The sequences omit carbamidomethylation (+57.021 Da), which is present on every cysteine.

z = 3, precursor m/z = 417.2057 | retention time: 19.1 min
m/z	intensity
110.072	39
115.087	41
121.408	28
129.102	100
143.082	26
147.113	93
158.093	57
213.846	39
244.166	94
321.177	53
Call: AAM(ox)SNLRMDPK, probability 55%; else AAMSNLRM(ox)DPK, probability 35%
Annotated peaks, assuming the first:
115.09 → a2
129.10 → y1-H2O
143.08 → b2
147.11 → y1
244.17 → y2

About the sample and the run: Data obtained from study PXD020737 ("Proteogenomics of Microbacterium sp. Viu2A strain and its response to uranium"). Sampled organism(s): Microbacterium sp. Proteins separated briefly by SDS-PAGE, excised as polyacrylamide bands, trypsin-digested; peptides analysed by nanoLC-MS/MS on a Q Exactive HF with a 180-min gradient. Recorded for this sample: strain: Viu2A. The protein sample was treated with trypsin for digestion. Run on Q Exactive HF.